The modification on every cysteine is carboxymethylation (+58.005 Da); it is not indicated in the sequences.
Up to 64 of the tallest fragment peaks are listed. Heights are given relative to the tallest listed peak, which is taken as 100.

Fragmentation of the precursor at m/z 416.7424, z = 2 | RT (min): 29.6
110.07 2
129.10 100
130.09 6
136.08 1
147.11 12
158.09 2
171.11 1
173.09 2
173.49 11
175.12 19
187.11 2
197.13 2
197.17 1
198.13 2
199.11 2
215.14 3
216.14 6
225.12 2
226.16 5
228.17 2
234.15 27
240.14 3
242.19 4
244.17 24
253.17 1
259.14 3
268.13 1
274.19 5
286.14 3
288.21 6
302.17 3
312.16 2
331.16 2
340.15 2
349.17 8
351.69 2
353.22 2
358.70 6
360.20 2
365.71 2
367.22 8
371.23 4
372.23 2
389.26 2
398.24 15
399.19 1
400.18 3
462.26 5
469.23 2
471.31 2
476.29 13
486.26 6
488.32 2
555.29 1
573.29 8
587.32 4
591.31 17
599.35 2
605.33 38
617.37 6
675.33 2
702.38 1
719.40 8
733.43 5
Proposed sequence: LKEIDSK
Conf.: very likely
Alternative assignments: -
Modifications: none
Monoisotopic mass: 831.4702 Da
Mass error: +0.1 ppm
Bond coverage: 6 of 6
Measured neutral mass: 831.470 Da
Explained peaks: y1-18 = 129.10; y1-17 = 130.09; y1 = 147.11; y2-18 = 216.14; y2 = 234.15; b2 = 242.19; y3-18 = 331.16; y3 = 349.17; y6-17^2 = 351.69; b3-18 = 353.22; y6^2 = 360.20; b3 = 371.23; y4 = 462.26; internal-KEID = 486.26; y5-18 = 573.29; y5 = 591.31; b5 = 599.35; y6-17 = 702.38; y6 = 719.40

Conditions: The material is from Homo sapiens. Sample conditions: material: immortalized podocytes, streptavidin pulldown; treatment: BioID bait Rac1; genotype: wild type. Digestion enzyme: trypsin. Data acquired on Orbitrap Fusion.